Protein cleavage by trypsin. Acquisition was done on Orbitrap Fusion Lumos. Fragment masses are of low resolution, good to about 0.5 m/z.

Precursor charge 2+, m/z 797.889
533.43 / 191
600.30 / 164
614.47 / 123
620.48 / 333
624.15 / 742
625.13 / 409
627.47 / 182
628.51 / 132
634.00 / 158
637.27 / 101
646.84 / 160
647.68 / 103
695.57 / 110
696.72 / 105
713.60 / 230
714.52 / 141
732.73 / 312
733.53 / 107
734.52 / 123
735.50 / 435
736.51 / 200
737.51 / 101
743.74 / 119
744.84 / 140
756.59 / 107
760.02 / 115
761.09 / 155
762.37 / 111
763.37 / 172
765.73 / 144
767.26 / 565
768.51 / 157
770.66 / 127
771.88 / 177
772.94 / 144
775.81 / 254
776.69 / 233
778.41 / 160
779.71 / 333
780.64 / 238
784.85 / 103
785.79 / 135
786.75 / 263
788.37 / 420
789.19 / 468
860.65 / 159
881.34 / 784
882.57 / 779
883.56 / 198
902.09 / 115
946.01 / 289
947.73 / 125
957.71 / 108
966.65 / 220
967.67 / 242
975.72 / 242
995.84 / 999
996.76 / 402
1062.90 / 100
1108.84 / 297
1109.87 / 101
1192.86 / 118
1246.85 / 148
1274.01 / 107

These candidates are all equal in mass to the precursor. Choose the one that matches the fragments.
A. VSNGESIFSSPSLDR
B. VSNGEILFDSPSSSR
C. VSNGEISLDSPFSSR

Option B, VSNGEILFDSPSSSR. Tally of matched b and y ions: 4 for A, 13 for B and 5 for C.

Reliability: 99%
Ions assigned: 533.43 = y5, 620.48 = y6, 695.57 = b7-H2O, 713.60 = b7, 735.50 = y7, 736.51 = y7 iso1, 789.19 = precursor-H2O++, 860.65 = b8, 882.57 = y8, 883.56 = y8 iso1, 957.71 = b9-H2O, 975.72 = b9, 995.84 = y9, 996.76 = y9 iso1, 1108.84 = y10, 1109.87 = y10 iso1, 1246.85 = b12